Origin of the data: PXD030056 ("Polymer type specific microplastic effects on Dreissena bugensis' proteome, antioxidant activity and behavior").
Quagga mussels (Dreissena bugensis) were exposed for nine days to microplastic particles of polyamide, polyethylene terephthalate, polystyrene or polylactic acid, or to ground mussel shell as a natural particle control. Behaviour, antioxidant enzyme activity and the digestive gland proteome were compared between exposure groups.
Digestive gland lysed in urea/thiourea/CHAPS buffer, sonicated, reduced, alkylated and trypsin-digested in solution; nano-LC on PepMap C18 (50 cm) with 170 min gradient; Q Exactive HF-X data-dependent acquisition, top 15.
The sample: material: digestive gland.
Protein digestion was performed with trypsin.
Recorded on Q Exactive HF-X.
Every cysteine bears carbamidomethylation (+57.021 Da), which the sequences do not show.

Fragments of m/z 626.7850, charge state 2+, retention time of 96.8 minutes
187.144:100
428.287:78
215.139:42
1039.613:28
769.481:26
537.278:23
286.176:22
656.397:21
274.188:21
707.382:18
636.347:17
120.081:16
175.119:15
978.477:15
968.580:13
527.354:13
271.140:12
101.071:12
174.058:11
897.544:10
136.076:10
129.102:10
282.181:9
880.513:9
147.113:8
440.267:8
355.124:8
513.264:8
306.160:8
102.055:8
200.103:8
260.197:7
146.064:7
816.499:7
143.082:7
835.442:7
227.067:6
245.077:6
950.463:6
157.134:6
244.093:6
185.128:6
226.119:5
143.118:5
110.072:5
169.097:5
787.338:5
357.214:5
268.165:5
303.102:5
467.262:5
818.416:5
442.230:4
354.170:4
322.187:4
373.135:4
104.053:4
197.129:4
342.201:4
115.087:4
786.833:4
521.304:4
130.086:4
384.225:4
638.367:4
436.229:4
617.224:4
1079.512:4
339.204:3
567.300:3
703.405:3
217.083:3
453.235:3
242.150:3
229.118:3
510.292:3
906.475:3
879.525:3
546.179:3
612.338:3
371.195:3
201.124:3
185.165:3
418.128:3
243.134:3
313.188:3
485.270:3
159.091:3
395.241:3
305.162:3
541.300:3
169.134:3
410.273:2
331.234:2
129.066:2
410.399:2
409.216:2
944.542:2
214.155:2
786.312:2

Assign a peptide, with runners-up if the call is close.
[Acetyl]-MEDQAVTNFR
Probability: 99%
Close rivals: none in contention

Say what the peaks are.
y1 175.119
y2 322.187
y3 436.229
y4 537.278
y5 636.347
y6 707.382
y7 835.442
y8 950.463
y9 1079.512
b1 174.058
b2 303.102
b3 418.128
b5 617.224
y2-NH3 305.162
y7-NH3 818.416
y7-H2O 2+ 409.216
a1 146.064
imm Q 101.071
imm E 102.055
imm M 104.053
imm F 120.081

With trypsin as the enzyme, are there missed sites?
There are none.

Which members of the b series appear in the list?
b1, b2, b3 and b5.

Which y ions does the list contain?
y1, y2, y3, y4, y5, y6, y7, y8 and y9.